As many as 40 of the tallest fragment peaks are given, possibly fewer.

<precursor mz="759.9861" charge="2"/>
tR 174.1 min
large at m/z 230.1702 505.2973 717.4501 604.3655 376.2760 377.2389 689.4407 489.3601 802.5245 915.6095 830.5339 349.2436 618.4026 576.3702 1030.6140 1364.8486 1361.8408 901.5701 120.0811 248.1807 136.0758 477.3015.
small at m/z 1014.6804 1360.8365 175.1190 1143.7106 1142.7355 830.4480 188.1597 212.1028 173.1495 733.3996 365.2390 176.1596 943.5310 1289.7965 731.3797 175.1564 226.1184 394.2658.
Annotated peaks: 376.2760 [y1 +K(tmt)], 489.3601 [y2 +L], 618.4026 [y3 +E], 689.4407 [y4 +A], 802.5245 [y5 +L], 915.6095 [y6 +L], 1014.6804 [y7 +V], 1142.7355 [y8 +Q], 377.2389 [b1 +(tmt)-F], 505.2973 [b2 +Q], 604.3655 [b3 +V], 717.4501 [b4 +L], 830.5339 [b5 +L], 901.5701 [b6 +A], 1030.6140 [b7 +E], 349.2436 [a1], 477.3015 [a2], 576.3702 [a3], 120.0811 [imm F], 230.1702 [intact tag]
Ranked matches:
- (tmt)-FQVLLAELK(tmt): 99%
Modified residues: a TMT 6/10/11-plex tag on the N-terminus and a TMT 6/10/11-plex tag on K9; Mass error: -0.7 ppm; Intensity explained: 81%; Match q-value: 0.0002; From protein: COMM domain-containing protein 4 (COMMD4, Q9H0A8); Observed mass: 1517.958 Da; Order not fixed by the main ion series: none

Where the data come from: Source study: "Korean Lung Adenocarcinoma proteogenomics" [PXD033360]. The sample material stems from Homo sapiens. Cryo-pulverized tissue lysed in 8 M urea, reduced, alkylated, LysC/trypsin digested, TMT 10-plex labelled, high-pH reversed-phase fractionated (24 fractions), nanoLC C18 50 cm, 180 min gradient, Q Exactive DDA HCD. Recorded for this sample: material: lung tissue; clinical group: never-smoker lung adenocarcinoma without EGFR or ALK alteration; extract: tryptic peptides, high-pH reversed-phase fraction, global proteome; fraction: 4. Peptides were produced with trypsin as the protease. Measured on Q Exactive (HCD).